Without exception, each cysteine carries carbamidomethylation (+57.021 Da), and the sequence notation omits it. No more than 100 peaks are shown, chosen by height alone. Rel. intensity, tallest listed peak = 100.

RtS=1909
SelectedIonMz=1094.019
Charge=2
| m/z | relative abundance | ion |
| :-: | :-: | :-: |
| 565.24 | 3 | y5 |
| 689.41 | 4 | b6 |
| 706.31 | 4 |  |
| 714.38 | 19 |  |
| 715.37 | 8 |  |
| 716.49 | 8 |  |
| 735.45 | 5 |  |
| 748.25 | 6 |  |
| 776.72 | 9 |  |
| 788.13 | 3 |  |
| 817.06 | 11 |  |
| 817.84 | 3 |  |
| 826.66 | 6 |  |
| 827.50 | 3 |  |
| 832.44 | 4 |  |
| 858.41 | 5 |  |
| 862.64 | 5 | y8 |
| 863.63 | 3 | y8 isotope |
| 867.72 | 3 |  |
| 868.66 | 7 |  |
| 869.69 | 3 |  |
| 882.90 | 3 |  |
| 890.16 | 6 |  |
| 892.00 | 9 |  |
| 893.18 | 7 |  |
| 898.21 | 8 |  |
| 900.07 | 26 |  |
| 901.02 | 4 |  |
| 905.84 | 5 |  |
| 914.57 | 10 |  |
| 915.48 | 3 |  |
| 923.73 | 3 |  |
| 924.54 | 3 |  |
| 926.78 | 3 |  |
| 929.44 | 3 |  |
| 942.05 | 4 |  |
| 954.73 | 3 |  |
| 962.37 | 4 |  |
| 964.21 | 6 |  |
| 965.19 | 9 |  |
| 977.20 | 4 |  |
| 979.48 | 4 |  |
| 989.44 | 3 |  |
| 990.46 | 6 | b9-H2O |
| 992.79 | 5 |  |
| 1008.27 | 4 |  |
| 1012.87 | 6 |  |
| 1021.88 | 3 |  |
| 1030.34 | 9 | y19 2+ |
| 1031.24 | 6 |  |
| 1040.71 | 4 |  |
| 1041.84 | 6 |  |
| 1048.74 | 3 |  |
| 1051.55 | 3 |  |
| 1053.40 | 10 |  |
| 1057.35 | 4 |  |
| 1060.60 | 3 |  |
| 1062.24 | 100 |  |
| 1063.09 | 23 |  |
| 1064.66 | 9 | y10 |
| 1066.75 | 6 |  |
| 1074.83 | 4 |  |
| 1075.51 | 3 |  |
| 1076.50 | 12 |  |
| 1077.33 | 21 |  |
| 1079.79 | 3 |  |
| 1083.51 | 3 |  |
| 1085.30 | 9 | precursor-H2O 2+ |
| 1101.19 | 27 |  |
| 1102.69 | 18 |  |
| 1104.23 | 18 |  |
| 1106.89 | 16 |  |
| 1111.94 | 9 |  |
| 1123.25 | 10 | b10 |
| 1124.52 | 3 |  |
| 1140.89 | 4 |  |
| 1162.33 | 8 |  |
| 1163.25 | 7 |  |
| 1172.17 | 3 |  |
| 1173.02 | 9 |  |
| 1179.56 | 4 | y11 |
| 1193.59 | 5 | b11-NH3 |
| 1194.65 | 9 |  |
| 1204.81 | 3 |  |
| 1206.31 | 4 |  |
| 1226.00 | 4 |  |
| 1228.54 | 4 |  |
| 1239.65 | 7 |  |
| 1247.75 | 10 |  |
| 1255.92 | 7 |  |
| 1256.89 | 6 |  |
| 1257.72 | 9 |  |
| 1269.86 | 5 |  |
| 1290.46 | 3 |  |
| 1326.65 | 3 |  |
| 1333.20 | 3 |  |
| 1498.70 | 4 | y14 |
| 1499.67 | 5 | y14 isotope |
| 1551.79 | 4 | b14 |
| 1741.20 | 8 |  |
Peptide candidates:
#1 KADCTITM(ox)ADSDLLALM(ox)TGK (prob. 90%)
Intensity explained: 11%
Bonds covered: 7 of 19
Observed mass: 2186.023 Da
Residues whose order the peaks leave open: A2-I6, T7-A9, S11-D12, L16-K20

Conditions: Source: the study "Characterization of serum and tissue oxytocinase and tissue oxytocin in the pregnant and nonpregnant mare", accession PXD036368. Organism of origin: Equus caballus. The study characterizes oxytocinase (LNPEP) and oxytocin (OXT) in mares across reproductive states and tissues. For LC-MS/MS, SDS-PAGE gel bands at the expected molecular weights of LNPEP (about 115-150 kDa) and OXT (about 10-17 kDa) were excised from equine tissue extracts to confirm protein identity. The protein sample was treated with trypsin for digestion. These spectra were measured on Orbitrap Fusion. MS2 resolution: low (0.5 m/z tolerance).